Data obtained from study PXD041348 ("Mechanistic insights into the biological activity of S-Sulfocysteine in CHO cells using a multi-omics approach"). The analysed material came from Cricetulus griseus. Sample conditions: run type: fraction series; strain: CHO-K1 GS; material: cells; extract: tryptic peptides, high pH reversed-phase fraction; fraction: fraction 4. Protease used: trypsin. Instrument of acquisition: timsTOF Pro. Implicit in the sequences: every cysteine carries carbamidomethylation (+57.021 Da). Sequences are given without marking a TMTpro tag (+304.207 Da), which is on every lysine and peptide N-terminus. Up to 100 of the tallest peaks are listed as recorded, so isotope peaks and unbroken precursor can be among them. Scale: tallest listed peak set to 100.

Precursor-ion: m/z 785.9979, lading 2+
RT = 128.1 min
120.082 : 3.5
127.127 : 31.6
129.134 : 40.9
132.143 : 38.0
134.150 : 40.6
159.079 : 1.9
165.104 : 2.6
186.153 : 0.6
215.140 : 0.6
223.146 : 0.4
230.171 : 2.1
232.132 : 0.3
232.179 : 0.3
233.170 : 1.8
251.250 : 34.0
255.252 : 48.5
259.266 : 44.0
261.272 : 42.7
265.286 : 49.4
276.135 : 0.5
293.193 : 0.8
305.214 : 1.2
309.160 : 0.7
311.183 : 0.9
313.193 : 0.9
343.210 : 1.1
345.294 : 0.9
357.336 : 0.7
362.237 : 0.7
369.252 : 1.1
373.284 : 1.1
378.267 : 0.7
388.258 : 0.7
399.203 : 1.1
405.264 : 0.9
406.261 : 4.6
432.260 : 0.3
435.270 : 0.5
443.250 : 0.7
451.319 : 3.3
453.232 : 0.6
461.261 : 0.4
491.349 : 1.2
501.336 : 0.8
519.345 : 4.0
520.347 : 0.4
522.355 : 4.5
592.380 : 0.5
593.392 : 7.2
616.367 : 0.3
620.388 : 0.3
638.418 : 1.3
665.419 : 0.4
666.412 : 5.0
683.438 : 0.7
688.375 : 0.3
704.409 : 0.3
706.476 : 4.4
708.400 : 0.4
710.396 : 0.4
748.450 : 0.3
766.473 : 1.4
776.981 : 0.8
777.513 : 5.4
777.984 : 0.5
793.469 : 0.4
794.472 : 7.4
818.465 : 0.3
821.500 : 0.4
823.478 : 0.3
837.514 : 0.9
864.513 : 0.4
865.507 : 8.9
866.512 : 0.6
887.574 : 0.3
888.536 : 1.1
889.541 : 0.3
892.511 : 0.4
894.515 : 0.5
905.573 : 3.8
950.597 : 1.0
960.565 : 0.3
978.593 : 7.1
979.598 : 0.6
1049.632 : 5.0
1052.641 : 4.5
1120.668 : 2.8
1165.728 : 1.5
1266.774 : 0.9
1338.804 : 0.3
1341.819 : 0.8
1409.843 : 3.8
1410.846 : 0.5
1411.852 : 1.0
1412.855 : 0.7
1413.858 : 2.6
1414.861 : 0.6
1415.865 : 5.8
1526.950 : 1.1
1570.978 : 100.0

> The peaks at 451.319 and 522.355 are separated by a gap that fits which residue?
Gap: 71.036 | Match: alanine (A) | Residue mass: 71.037

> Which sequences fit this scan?
TIFQAIAAK (confidence 0.99)

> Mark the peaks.
451.319 y1 +K, 522.355 y2 +A, 593.392 y3 +A, 706.476 y4 +I, 777.513 y5 +A, 905.573 y6 +Q, 1052.641 y7 +F, 1165.728 y8 +I, 406.261 b1 +T, 519.345 b2 +I, 666.412 b3 +F, 794.472 b4 +Q, 865.507 b5 +A, 978.593 b6 +I, 1049.632 b7 +A, 1120.668 b8 +A, 501.336 b2-18, 378.267 a1, 491.349 a2, 638.418 a3, 766.473 a4, 837.514 a5, 950.597 a6, 776.981 precursor-18^2+, 1570.978 precursor, 120.082 imm(F), 305.214 whole tag, 127.127 reporter ion, 129.134 reporter ion, 132.143 reporter ion, 134.150 reporter ion, 520.347 b2 isotope, 866.512 b5 isotope, 979.598 b6 isotope

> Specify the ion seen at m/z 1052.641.
Ion: y7. m/z: 1052.641. Corresponds to the last 7 residues (FQAIAAK), charge 1+.

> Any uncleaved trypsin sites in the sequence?
No, none.